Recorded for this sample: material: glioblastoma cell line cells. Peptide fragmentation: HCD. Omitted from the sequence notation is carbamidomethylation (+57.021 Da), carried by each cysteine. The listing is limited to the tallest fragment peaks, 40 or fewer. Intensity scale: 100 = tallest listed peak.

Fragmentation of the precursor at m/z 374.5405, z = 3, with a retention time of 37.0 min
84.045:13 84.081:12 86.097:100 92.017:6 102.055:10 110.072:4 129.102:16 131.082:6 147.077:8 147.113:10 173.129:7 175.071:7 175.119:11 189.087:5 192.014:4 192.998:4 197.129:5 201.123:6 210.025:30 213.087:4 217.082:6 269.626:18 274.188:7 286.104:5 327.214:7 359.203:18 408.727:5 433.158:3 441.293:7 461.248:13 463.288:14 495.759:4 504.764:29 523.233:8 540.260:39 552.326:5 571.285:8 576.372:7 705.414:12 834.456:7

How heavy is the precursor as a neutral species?
Take the m/z, subtract 1.00728, multiply what remains by 3, and you get 1120.600 Da.

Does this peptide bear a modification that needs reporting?
No modification to report.

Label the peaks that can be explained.
84.045 imm. E-H2O, 84.081 imm. K-NH3, 86.097 imm. L/I, 102.055 imm. E, 129.102 y1-H2O, 147.077 int SS-CO, 147.113 y1, 173.129 a2, 175.071 int SS, 189.087 int ST, 201.123 b2, 217.082 int SE, 408.727 y7-H2O++, 433.158 int SSEE, 461.248 y8++, 463.288 y4, 495.759 y9-H2O++, 504.764 y9++, 576.372 y5, 705.414 y6, 834.456 y7

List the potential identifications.
ISSEEISTKK
Certainty: 99%
Competing matches: none found

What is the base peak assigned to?
The signal at m/z 86.097 corresponds to imm. L/I, namely the immonium ion of leucine or isoleucine.

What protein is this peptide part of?
Dystonin (DST, Q03001), residues 1476 to 1485.

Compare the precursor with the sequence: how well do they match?
The calculated m/z comes out at 374.5398, for an error of +1.9 ppm.

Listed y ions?
y1, y4, y5, y6, y7, y8 and y9.